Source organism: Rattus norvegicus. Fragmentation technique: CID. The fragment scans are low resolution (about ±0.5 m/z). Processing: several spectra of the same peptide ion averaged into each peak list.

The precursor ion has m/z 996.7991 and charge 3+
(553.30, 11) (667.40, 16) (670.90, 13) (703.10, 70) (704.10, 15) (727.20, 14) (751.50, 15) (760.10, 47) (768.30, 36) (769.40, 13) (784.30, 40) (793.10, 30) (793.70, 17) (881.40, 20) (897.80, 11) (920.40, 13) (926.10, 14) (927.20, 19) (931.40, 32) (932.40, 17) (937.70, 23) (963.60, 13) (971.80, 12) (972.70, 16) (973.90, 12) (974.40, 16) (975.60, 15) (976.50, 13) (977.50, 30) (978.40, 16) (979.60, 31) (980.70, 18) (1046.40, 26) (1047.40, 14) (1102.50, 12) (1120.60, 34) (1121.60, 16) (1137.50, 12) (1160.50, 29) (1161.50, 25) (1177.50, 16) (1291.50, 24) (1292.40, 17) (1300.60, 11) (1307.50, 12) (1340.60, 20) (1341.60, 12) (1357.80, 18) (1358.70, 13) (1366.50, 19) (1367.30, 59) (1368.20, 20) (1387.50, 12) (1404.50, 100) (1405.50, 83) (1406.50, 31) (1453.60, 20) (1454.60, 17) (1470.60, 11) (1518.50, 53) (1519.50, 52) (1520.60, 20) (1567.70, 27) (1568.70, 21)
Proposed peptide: GEATTFSNAM(ox)LFALNIMNSQEGGPSTQR (fairly confident)
Formula: C125H198N36O45S2
Theoretical neutral mass: 2987.3753 Da
Explained intensity: 39%
Residues the ladder does not order: G1-L14, S19-R28
Marked peaks:
| m/z | ion |
|---|---|
| 1404.50 | y13+ |
| 1405.50 | y13+ iso1 |
| 703.10 | y13++ |
| 1518.50 | y14+ |
| 1519.50 | y14+ iso1 |
| 760.10 | y14++ |
| 793.10 | b15++ |
| 1160.50 | y11+ |
| 1046.40 | y10+ |
| 1161.50 | y11+ iso1 |
| 1291.50 | y12+ |
| 1292.40 | y12+ iso1 |
| 1047.40 | y10+ iso1 |
| 971.80 | b18++ |
| 1470.60 | b14+ |